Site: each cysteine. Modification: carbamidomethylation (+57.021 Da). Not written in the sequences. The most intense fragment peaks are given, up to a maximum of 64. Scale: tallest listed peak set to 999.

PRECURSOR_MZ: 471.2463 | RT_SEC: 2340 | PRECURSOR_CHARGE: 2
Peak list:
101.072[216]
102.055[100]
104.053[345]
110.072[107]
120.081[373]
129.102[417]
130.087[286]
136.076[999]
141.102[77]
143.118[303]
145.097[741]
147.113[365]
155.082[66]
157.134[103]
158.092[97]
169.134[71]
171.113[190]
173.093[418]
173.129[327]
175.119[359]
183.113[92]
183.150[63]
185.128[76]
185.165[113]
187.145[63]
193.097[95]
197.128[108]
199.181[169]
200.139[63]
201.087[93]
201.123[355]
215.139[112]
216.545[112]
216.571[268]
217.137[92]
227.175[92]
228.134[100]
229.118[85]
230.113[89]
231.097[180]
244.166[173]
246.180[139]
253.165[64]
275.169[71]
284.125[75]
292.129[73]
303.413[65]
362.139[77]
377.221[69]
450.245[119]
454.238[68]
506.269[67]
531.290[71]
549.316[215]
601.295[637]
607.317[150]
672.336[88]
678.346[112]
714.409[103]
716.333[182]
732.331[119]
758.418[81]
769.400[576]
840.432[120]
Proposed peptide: TAGYVQFR - 99%
Modified residues: none; Precursor error: +1.5 ppm; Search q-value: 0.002; Observed mass: 940.478 Da; Cleavage: one end was not made by the enzyme
Marked peaks: 136.076 is imm. Y | 145.097 is a2 | 769.400 is y6 | 173.093 is b2 | 120.081 is imm. F | 175.119 is y1 | 101.072 is imm. Q | 549.316 is y4 | 840.432 is y7 | 450.245 is y3 | 158.092 is y1-NH3 | 230.113 is b3 | 292.129 is internal-AGY | 155.082 is b2-H2O

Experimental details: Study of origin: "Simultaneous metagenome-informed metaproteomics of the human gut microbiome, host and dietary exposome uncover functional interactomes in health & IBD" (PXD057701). Species listed for the study: Homo sapiens and Mus musculus. Cleaved with trypsin. Fragmented by HCD.